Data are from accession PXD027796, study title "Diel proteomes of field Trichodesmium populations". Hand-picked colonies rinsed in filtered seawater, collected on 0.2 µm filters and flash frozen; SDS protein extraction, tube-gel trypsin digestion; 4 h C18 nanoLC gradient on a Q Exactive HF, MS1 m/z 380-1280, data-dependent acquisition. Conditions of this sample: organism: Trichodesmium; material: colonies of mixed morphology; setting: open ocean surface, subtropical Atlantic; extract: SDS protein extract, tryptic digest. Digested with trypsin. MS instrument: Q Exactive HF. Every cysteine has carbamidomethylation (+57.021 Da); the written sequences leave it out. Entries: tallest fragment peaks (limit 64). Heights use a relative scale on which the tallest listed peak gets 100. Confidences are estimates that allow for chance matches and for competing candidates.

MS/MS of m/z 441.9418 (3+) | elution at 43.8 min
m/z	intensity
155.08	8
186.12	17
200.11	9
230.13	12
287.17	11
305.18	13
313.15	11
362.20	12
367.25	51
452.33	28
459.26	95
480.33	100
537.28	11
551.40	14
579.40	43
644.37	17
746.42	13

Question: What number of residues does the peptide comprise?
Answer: A total of 13 residues.

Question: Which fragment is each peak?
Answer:
  155.08 internal PG
  186.12 y2-H2O+
  230.13 y5++
  287.17 y3-H2O+
  305.18 y3+
  313.15 internal PGTG
  362.20 y4+
  367.25 b3+
  452.33 a4+
  459.26 y5+
  480.33 b4+
  551.40 a5+
  579.40 b5+
  644.37 y7+

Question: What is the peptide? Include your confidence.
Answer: RPLLVTGKPGTGK
Certainty: confident, 99%

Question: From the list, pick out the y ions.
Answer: y3, y4, y5 and y7.

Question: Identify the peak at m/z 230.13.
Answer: The signal at m/z 230.13 is annotated y5++: the last 5 residues (PGTGK), charge 2+.

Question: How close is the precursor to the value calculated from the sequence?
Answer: Calculated m/z 441.9417 implies an error of +0.1 ppm.

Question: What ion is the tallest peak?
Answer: Peak at m/z 480.33, assigned b4+: the first 4 residues (RPLL), charge 1+.